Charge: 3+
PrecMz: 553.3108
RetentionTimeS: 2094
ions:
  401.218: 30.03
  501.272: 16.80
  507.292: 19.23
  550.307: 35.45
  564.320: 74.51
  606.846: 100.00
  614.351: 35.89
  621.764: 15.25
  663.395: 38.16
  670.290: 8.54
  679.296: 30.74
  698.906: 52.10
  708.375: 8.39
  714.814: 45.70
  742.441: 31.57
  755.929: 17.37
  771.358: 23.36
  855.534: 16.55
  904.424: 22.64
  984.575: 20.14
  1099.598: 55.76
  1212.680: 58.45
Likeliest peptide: FNAILDELKIEQPK
Estimated confidence: very strong
Molecular formula: C76H124N18O23
Monoisotopic mass: 1656.9087 Da
Error: +1.1 ppm
Explained intensity: 63%
Cleavages seen: 10 of 13
Peak identities:
ion	m/z
y4	501.272
y9^2	550.307
y10^2	606.846
y5	614.351
y11^2	663.395
y12^2	698.906
y6	742.441
y13^2	755.929
y7	855.534
y8	984.575
y9	1099.598
y10	1212.680

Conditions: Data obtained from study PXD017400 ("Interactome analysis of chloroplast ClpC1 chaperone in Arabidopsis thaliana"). Source species: Arabidopsis thaliana. Experimental condition: material: rosette leaf, StrepTactin affinity eluate. Digestion protease: trypsin. What were the spectra measured on? Q Exactive.